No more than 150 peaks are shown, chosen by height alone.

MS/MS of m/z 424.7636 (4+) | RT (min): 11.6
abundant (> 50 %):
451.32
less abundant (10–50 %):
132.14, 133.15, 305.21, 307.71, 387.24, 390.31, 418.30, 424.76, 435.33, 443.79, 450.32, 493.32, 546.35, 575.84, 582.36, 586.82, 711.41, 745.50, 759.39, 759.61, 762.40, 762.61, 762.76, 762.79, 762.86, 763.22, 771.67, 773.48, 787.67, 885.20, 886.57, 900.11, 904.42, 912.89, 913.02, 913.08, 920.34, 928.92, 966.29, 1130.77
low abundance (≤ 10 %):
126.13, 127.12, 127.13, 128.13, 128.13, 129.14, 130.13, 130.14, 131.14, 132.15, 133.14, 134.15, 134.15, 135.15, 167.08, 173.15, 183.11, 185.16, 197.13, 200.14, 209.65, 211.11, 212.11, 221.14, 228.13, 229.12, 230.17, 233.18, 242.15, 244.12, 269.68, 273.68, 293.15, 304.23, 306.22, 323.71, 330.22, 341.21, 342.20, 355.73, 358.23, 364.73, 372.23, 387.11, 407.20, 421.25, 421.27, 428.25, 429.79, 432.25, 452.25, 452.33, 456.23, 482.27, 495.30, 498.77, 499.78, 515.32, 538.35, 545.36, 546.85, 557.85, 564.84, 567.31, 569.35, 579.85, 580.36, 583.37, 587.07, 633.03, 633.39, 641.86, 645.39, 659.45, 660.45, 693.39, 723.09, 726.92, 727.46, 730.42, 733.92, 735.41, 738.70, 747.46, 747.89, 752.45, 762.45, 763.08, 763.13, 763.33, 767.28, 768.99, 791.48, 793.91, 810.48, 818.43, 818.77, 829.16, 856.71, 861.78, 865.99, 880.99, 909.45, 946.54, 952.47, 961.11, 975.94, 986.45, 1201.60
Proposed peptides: {"[TMTpro]-LQLNIVEMK[TMTpro]": "99%"}
Precursor error: +0.2 ppm
Bonds covered: 8 of 8
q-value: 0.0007
Protein's organism: Homo sapiens
Assigned peaks: reporter ion 126.13 | reporter ion 127.12 | reporter ion 127.13 | reporter ion 128.13 | reporter ion 128.13 | reporter ion 129.14 | reporter ion 130.13 | reporter ion 130.14 | reporter ion 131.14 | reporter ion 132.14 | reporter ion 132.15 | reporter ion 133.14 | reporter ion 133.15 | reporter ion 134.15 | reporter ion 134.15 | reporter ion 135.15 | cleaved tag 305.21 | IVE internal 342.20 | a1 390.31 | b1 418.30 | precursor++++ 424.76 | y1 451.32 | y1 iso1 452.33 | b2 546.35 | y7++ 575.84 | y2 582.36 | b3 659.45 | b3 iso1 660.45 | y3-H2O 693.39 | y3 711.41 | b4 773.48 | y4 810.48 | b5 886.57

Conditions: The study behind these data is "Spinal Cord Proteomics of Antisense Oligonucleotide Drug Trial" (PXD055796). The biological material was derived from Homo sapiens. Peptides were produced with trypsin as the protease. Acquisition details: instrument Orbitrap Astral, fragmentation HCD.